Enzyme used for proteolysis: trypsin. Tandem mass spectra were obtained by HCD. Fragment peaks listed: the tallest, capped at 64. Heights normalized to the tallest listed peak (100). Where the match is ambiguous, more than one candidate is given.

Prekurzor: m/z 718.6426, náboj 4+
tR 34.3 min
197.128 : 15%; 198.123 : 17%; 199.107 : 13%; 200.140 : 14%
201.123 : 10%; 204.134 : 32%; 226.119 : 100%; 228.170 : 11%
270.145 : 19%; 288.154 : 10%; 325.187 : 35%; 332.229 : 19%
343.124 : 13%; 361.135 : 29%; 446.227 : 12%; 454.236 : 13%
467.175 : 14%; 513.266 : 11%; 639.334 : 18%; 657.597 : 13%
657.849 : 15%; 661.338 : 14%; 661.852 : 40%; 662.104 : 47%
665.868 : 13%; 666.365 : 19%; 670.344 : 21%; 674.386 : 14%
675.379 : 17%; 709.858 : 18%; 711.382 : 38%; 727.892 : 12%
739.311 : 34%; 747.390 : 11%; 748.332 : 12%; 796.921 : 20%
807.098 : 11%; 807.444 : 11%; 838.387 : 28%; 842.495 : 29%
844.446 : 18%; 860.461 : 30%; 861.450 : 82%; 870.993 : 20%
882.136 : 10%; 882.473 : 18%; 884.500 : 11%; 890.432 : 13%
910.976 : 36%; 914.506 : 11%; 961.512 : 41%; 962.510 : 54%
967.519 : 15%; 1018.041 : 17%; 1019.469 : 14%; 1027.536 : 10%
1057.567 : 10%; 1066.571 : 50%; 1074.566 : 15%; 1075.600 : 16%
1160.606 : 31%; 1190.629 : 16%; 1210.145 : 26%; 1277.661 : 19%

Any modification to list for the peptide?
Yes, namely carbamidomethylation on C24 and carbamidomethylation on C25.

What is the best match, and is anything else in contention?
#1 KVPQVSTPTLVEVSRNLGKVGSKC[Carbamidomethyl]C[Carbamidomethyl]K (0.99)

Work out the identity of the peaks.
m/z 228.170: b2
m/z 270.145: internal-VST-H2O
m/z 288.154: internal-VST
m/z 325.187: internal-VPQ
m/z 467.175: y3
m/z 513.266: internal-PQVST
m/z 661.852: y24⁴⁺
m/z 662.104: y24⁴⁺ M+1
m/z 711.382: y19³⁺
m/z 747.390: y13²⁺
m/z 796.921: y14²⁺
m/z 807.098: y22³⁺
m/z 838.387: y7
m/z 861.450: y15²⁺
m/z 882.136: y24³⁺
m/z 882.473: y24³⁺ M+1
m/z 910.976: y16²⁺
m/z 967.519: y17²⁺
m/z 1018.041: y18²⁺
m/z 1057.567: y19-H2O²⁺
m/z 1066.571: y19²⁺
m/z 1160.606: y21²⁺
m/z 1210.145: y22²⁺